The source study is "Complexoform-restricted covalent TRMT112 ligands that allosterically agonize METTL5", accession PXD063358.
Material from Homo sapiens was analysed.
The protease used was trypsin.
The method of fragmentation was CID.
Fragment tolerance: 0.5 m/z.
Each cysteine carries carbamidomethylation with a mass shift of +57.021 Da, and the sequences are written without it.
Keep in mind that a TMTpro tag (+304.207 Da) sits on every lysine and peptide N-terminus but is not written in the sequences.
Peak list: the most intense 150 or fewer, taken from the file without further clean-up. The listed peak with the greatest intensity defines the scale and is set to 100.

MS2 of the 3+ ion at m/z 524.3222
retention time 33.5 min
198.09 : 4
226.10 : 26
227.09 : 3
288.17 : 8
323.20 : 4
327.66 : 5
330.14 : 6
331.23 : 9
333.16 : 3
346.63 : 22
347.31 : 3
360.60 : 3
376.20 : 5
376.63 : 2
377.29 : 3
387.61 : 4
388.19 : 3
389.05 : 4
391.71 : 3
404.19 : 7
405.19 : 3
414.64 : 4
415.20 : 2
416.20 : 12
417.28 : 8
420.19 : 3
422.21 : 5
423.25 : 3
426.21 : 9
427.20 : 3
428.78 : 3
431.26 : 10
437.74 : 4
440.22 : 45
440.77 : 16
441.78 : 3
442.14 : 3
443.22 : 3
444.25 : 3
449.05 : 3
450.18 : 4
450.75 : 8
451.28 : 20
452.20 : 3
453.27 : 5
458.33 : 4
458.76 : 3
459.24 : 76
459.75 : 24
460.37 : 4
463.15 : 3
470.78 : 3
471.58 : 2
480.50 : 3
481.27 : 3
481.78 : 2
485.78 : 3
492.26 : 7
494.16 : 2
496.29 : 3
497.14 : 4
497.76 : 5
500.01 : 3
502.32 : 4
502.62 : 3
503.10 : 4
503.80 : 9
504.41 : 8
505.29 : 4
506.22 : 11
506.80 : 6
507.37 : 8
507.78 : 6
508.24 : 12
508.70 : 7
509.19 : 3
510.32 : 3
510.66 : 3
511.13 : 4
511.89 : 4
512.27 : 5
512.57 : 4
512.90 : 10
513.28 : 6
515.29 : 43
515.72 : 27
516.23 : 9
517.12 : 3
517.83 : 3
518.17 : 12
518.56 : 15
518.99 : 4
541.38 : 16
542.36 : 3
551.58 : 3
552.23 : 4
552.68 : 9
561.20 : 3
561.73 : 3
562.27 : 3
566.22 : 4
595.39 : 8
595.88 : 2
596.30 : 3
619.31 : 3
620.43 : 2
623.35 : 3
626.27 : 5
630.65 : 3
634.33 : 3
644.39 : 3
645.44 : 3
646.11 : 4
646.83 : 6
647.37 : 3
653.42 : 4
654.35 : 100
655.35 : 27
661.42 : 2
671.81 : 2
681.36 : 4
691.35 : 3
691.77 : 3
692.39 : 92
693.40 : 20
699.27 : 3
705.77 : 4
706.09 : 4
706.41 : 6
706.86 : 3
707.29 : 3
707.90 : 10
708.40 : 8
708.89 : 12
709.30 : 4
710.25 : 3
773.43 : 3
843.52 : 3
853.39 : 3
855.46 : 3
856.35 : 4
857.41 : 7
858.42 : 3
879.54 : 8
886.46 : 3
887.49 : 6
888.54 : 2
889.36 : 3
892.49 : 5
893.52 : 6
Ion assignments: 226.10: y1++; 346.63: y4++; 431.26: b5-H2O++; 440.22: b5++; 451.28: y1; 452.20: y1 isotope; 459.24: y6++; 508.24: y2; 515.72: y7++; 518.56: p-H2O+++; 541.38: b2; 542.36: b2 isotope; 595.39: y3; 654.35: b3; 655.35: b3 isotope; 692.39: y4; 693.40: y4 isotope; 879.54: b5
ID: VHIPQPSGK
Reliability: 99%
Formula: C59[13C]14H121N15[15N]4O18 | Calculated mass: 1569.9488 Da | Precursor mass error: -2.6 ppm | Bond coverage: 6 of 8 | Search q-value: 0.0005 | Taxon: Homo sapiens | Neutral mass: 1569.945 Da | Order taken from the database: V1-H2, P4-Q5